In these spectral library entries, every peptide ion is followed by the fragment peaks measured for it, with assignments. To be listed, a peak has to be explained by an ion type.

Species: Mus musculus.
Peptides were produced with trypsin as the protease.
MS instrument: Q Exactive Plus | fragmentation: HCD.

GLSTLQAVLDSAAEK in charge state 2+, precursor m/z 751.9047
129.102 / 16 y1-H2O
130.086 / 7 y1-NH3
143.118 / 52 a2
147.112 / 9 y1
171.076 / 8 int(ST-H2O)
171.113 / 42 b2
183.113 / 5 int(LS-H2O)
187.144 / 8 int(TL-CO)
189.087 / 7 int(ST)
197.127 / 5 int(TL-H2O)
201.122 / 16 int(LS)
215.139 / 6 int(TL)
229.118 / 15 int(LD)
240.133 / 17 b3-H2O
242.149 / 18 int(LQ)
258.144 / 19 b3
276.156 / 9 y2
284.194 / 7 int(AVL)
299.171 / 8 int(QAV)
341.181 / 46 b4-H2O
347.191 / 27 y3
359.192 / 10 b4
418.227 / 6 y4
444.281 / 7 a5
454.269 / 7 b5-H2O
472.279 / 6 b5
505.261 / 44 y5
600.332 / 5 b6
620.286 / 35 y6
733.372 / 66 y7
832.441 / 67 y8
903.478 / 100 y9
1014.512 / 42 y10-NH3
1031.530 / 74 y10
1144.608 / 33 y11
1332.683 / 6 y13
Confidence in the match: confident, 99%

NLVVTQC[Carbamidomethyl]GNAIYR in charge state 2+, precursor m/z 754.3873
133.043 / 1 immonium C(cam)
136.075 / 10 immonium Y
171.149 / 6 int(VV-CO)
173.128 / 5 int(VT-CO)
175.119 / 16 y1
183.113 / 11 int(VT-H2O)
185.164 / 1 int(LV-CO)
199.143 / 6 int(VV)
200.139 / 89 a2
201.122 / 5 int(VT)
213.160 / 4 int(LV)
228.134 / 85 b2
230.113 / 6 int(TQ)
299.208 / 11 a3
309.191 / 6 b3-H2O
310.175 / 10 b3-NH3
311.173 / 3 int(VTQ-H2O)
327.202 / 86 b3
329.180 / 2 int(VTQ)
338.182 / 13 y2
426.269 / 7 b4
451.264 / 7 y3
522.302 / 7 y4
636.347 / 2 y5
693.369 / 20 y6
853.398 / 39 y7
964.430 / 5 y8-NH3
981.457 / 28 y8
1065.471 / 2 y9-NH3
1082.503 / 95 y9
1163.564 / 2 y10-H2O
1164.539 / 6 y10-NH3
1181.572 / 100 y10
1280.639 / 29 y11
Confidence in the match: confident, 99%